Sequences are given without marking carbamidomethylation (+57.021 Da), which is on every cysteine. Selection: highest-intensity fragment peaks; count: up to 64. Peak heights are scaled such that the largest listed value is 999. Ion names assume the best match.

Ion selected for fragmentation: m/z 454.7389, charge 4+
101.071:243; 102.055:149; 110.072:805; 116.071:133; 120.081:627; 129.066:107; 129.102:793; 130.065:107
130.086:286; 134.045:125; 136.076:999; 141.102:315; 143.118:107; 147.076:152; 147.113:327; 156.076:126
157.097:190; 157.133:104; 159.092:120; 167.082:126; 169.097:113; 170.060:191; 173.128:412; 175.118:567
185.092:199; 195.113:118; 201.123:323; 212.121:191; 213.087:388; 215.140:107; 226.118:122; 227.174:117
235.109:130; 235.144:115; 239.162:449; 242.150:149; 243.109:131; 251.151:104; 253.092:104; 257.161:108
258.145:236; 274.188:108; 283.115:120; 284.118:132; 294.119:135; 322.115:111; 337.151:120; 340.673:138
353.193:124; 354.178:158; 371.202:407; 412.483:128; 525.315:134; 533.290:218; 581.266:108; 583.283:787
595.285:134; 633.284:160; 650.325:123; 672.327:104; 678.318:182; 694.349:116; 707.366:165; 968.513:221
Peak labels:
y_1 +K	147.113
y_4 +HIQ	525.315
y_8	968.513
y_9++ +P	533.290
b_3 +KNQ	371.202
b_5 +PD	583.283
b_6++ +P	340.673
y_1-H2O	129.102
y_1-NH3	130.086
y_2-H2O	257.161
y_2-NH3	258.145
b_2-NH3	226.118
b_3-H2O	353.193
b_3-NH3	354.178
b_11-NH3++	581.266
int(PSENLH)	678.318
imm Q	101.071
imm E	102.055
imm H	110.072
ID: KNQPDPAPSENLHIQK [fairly high, 90%]
Modifications: none | Precursor error: -0.6 ppm | Intensity explained: 38% | Bonds covered: 7 of 15 | Source protein: (thale cress) hypothetical protein (AXX17_At1g17890, A0A178W6J0) | Position in protein: 136-151 | Species: Arabidopsis thaliana | Residues whose order the peaks leave open: K1-Q3, P4-D5, S9-L12, H13-Q15

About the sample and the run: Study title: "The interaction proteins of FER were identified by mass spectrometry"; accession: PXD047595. The origin of the sample is Arabidopsis thaliana. Sample conditions: genotype: FER-GFP transgenic; treatment: FER-GFP pull-down. Protease: trypsin. Recorded with HCD fragmentation (instrument: Q Exactive Plus).